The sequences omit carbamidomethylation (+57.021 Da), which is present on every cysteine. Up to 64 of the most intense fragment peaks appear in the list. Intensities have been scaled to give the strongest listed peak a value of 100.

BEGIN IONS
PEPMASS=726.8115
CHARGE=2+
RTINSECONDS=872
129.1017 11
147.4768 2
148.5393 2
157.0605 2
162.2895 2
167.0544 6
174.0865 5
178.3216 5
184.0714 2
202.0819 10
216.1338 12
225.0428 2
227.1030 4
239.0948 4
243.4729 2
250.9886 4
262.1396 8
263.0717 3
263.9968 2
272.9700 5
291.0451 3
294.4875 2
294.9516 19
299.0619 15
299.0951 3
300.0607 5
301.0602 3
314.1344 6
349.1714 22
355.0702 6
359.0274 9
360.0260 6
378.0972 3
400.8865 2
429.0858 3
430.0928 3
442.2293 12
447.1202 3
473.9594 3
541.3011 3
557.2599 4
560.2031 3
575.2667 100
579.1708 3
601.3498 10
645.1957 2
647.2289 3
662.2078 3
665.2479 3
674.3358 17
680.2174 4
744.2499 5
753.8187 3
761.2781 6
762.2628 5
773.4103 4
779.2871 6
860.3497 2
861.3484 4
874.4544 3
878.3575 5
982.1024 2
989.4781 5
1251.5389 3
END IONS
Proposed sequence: NSDM(ox)DTVVPESKD
Probability correct: 99%
Modified residues: oxidation on M4 | Explained intensity: 61% | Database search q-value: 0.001 | Precursor neutral mass: 1451.608 Da | Residues whose order the peaks leave open: N1-S2, D3-M4, P9-E10, K12-D13
What each peak is:
262.1396: y2
349.1714: y3
575.2667: y5
674.3358: y6
773.4103: y7
874.4544: y8
989.4781: y9
1251.5389: y11
202.0819: b2
579.1708: b5
680.2174: b6
779.2871: b7
878.3575: b8
557.2599: y5-H2O
184.0714: b2-H2O
299.0951: b3-H2O
447.1202: b4-NH3
662.2078: b6-H2O
761.2781: b7-H2O
762.2628: b7-NH3
860.3497: b8-H2O
174.0865: a2
216.1338: int SK
227.1030: int PE
263.0717: int DM(ox)
314.1344: int PES
378.0972: int DM(ox)D
442.2293: int PESK

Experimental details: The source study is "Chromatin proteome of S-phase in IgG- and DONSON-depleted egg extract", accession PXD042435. The biological source of the sample is Xenopus laevis. Sample conditions: material: egg extract replicating chromatin; fraction: band 10. Cleaved with trypsin. The mass spectrometer used for acquisition was Orbitrap Fusion Lumos.